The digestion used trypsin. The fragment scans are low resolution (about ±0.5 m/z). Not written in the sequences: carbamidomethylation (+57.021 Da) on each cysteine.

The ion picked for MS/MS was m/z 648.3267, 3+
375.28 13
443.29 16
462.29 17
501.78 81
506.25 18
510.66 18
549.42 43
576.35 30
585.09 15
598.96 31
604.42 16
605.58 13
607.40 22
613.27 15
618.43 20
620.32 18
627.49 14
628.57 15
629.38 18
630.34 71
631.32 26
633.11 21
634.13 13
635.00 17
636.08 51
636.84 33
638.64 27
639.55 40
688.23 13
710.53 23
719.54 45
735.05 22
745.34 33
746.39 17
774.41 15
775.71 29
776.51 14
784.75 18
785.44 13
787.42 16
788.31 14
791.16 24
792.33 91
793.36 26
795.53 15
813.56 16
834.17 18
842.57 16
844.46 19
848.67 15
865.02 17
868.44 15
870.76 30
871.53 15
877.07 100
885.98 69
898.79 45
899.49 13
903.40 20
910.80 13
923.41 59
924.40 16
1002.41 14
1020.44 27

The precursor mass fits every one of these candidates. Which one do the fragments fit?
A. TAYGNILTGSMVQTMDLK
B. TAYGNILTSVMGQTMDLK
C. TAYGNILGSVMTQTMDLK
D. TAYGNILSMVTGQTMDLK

Best fit: B

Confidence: 0.99
Assignments: y7 792.33, b10-H2O++ 501.78, y16++ 885.98, y8 923.41, b14++ 719.54, b17++ 898.79, b11++ 576.35, b10 1020.44, y7 13C 793.36, y5 607.40, b6 620.32, b10++ 510.66, y4 506.25, b15++ 784.75, b16++ 842.57, y8 13C 924.40, y3 375.28